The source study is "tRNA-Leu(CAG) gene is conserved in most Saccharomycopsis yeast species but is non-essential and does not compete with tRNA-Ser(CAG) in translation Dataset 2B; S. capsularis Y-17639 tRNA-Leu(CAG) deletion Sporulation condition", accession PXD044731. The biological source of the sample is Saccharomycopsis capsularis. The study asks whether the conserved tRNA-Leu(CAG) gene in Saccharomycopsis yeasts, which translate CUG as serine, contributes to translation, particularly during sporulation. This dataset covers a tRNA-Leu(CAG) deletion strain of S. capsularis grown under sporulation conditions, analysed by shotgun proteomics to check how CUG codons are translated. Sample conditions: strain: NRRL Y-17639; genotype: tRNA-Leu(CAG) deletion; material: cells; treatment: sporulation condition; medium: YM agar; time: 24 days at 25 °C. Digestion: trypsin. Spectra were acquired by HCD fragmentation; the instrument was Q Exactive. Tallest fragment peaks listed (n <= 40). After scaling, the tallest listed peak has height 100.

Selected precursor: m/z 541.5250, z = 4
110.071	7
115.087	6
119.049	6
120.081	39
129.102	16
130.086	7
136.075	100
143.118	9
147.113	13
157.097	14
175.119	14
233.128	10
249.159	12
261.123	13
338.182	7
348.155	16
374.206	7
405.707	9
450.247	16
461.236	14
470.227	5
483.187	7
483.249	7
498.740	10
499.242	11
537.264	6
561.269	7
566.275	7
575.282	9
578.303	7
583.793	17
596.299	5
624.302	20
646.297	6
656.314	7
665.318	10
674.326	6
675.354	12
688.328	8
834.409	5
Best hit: SPYIYPLYGLGELPQGFAR with a sodium ion in place of a proton (+21.982 Da) (unlocalised), probability 90%
Protein match: Rab GDP dissociation inhibitor (DASC09_040620, A0AAV5QQ44)
Location: 220-238
Fragment ions: y1 at 175.119, y4 at 450.247, y5 at 578.303, y6 at 675.354, y6++ at 338.182, y9++ at 498.740, y11++ at 583.793, b3 at 348.155, b4 at 461.236, b5 at 624.302, y5-NH3 at 561.269, y11-NH3++ at 575.282, y12-H2O++ at 656.314, a2 at 157.097, prec-NH3++++ at 537.264, int. PY-CO at 233.128, int. PY at 261.123, int. PYI at 374.206, imm F at 120.081, imm Y at 136.075, y9++ isotope at 499.242